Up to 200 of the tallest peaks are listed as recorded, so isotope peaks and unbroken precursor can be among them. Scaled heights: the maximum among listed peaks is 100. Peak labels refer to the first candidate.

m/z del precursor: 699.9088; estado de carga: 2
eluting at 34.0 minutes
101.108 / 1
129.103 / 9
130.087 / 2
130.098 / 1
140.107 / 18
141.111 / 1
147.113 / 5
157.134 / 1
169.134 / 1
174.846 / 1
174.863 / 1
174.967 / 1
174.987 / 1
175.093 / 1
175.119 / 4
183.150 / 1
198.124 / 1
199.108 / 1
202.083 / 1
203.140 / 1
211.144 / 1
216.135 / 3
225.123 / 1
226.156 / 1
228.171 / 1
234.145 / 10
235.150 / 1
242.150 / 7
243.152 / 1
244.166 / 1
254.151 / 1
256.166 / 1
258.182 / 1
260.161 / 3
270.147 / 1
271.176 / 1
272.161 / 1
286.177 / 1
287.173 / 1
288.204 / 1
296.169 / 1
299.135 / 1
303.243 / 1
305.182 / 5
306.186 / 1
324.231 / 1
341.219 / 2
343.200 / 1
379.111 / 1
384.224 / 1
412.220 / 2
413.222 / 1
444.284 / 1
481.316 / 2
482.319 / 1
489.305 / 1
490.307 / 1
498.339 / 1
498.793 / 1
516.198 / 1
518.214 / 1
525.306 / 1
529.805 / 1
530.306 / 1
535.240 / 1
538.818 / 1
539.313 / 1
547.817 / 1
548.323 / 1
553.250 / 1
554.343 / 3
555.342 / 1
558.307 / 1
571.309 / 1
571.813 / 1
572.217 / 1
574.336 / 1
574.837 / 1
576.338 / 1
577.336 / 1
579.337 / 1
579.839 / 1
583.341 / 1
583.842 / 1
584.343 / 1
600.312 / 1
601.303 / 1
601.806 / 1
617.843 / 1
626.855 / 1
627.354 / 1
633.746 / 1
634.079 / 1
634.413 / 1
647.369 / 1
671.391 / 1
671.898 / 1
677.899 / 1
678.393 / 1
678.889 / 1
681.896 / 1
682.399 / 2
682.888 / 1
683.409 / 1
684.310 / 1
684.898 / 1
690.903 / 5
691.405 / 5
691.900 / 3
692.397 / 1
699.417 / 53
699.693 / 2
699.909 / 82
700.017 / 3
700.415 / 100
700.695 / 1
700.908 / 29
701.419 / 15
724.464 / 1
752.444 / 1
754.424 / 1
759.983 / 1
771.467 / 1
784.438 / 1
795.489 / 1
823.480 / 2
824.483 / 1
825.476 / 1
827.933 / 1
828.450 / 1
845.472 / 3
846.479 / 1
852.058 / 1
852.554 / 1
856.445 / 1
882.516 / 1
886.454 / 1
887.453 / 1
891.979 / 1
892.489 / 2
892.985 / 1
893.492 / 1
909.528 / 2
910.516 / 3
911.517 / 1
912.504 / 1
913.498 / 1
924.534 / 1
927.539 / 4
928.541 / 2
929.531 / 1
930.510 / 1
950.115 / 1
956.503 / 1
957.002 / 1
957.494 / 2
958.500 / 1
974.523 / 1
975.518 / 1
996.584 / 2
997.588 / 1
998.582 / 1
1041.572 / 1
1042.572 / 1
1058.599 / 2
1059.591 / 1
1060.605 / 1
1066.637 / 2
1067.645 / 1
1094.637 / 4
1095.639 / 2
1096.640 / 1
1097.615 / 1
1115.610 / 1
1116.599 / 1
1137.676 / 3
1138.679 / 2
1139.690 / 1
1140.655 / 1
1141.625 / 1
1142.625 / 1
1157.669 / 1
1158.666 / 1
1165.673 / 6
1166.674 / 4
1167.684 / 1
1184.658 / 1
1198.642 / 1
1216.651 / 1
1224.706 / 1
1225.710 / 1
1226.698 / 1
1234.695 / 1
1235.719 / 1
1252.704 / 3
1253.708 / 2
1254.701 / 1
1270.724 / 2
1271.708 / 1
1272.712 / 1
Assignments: 101.108 = immonium K, 129.103 = y1-H2O, 130.087 = y1-NH3, 147.113 = y1, 199.108 = internal-PT, 216.135 = y2-H2O, 225.123 = b2-NH3, 228.171 = internal-K(prop)A-CO, 234.145 = y2, 235.150 = y2 iso1, 242.150 = b2, 243.152 = b2 iso1, 244.166 = internal-SK(prop)-CO, 254.151 = internal-SK(prop)-H2O, 256.166 = internal-K(prop)A, 270.147 = internal-PTA, 272.161 = internal-SK(prop), 287.173 = y3-H2O, 305.182 = y3, 306.186 = y3 iso1, 341.219 = b3, 343.200 = internal-ASK(prop), 489.305 = y4, 490.307 = y4 iso1, 529.805 = y10²⁺, 530.306 = y10²⁺ iso1, 538.818 = b10-H2O²⁺, 539.313 = b10-NH3²⁺, 547.817 = b10²⁺, 548.323 = b10²⁺ iso1, 554.343 = b5, 555.342 = b5 iso1, 574.336 = b11-H2O²⁺, 574.837 = b11-H2O²⁺ iso1, 576.338 = y5, 577.336 = y5 iso1, 579.337 = y11²⁺, 579.839 = y11²⁺ iso1, 583.341 = b11²⁺, 583.842 = b11²⁺ iso1, 584.343 = b11²⁺ iso2, 626.855 = b12²⁺, 627.354 = b12²⁺ iso1, 647.369 = y6, 671.391 = y12²⁺, 690.903 = precursor-H2O²⁺, 691.405 = precursor-H2O²⁺ iso1, 699.909 = precursor²⁺, 700.415 = precursor²⁺ iso1, 752.444 = b7, 795.489 = a8, 823.480 = b8, 824.483 = b8 iso1, 828.450 = y8-NH3, 845.472 = y8, 846.479 = y8 iso1, 882.516 = a9, 910.516 = b9, 911.517 = b9 iso1, 1041.572 = y10-NH3, 1042.572 = y10-NH3 iso1, 1058.599 = y10, 1066.637 = a10, 1067.645 = a10 iso1, 1094.637 = b10, 1095.639 = b10 iso1, 1096.640 = b10 iso2, 1137.676 = a11, 1138.679 = a11 iso1, 1139.690 = a11 iso2, 1157.669 = y11, 1158.666 = y11 iso1, 1165.673 = b11, 1166.674 = b11 iso1, 1167.684 = b11 iso2, 1224.706 = a12, 1225.710 = a12 iso1, 1234.695 = b12-H2O, 1252.704 = b12, 1253.708 = b12 iso1, 1254.701 = b12 iso2
Peptide: GK(prop)VGRPTASK(prop)ASK, high, 90%
Mods: propionylation on K2 and propionylation on K10 | Theoretical neutral mass: 1397.7991 Da | Mass error: +2.8 ppm | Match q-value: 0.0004 | Protein: Nuclear ubiquitous casein and cyclin-dependent kinase substrate 1 (NUCKS1, Q9H1E3) | Species: Homo sapiens | Neutral mass: 1397.803 Da

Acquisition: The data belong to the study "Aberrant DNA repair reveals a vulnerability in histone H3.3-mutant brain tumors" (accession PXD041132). The sample originates from Homo sapiens. Recorded for this sample: strain: U2OS; material: cells (histone gel bands from total extract). The protein sample was treated with trypsin for digestion. The peptide ions were fragmented by HCD; the mass spectrometer was Q Exactive HF.